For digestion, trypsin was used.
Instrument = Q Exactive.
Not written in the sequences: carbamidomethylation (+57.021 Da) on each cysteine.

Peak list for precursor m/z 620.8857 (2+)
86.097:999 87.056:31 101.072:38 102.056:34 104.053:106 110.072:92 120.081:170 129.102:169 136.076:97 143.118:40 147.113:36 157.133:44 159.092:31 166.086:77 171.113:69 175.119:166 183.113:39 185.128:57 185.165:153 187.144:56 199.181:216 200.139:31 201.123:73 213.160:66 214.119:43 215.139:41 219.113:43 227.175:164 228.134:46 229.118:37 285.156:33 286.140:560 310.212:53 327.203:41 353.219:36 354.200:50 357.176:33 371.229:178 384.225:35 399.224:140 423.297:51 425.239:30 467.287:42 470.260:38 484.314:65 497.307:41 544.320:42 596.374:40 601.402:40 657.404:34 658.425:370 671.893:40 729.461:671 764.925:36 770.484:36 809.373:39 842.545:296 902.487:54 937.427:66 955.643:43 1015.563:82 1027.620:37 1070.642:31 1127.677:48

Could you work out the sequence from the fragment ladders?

From precursor m/z 620.8857 and charge 2+, the neutral mass comes to 1239.757 Da.

Start at 19.018 (water plus a proton) and follow the y series from the C-terminus:
y1 175.119: +156.101 = R
y ion 601.402: +426.283 = a gap (residues unknown)
y ion 658.425: +57.023 = G
y ion 729.461: +71.036 = A
y ion 842.545: +113.084 = L/I
y ion 1127.677: +285.132 = a gap that could be E + R, or V + W
Subtract the last y ion from the whole peptide (MH+): 113.09 = L/I

b ions in order from the N-terminus, measured from a proton (1.007):
b2 171.113: +170.106 = a gap that could be A + V, or G + L/I
b3 286.140: +115.027 = D
b4 399.224: +113.084 = L/I

The complement of y 1127.677 lies 57.02 from b 171.113: G

The steps fix LGDLLAG(426.283 Da)R, where a mass stands for residues that they leave open. Leu and Ile weigh the same, so both are written L.

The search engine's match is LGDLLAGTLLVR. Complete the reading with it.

426.283 Da is TLLV, whose residues add up to 426.284.
Peptide mass: 1239.755 Da (calculated).

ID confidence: 99%
Assigned peaks: y1 = 175.119; y5 = 601.402; y6 = 658.425; y7 = 729.461; y8 = 842.545; y11 = 1127.677; b2 = 171.113; b3 = 286.140; b4 = 399.224; a2 = 143.118; a4 = 371.229; int. LA-CO = 157.133; int. LA = 185.128; int. LV-CO = 185.165; int. TL-CO = 187.144; int. LL-CO = 199.181; int. DL-CO = 201.123; int. LV = 213.160; int. TL = 215.139; int. LL = 227.175; int. DL = 229.118; immonium L/I = 86.097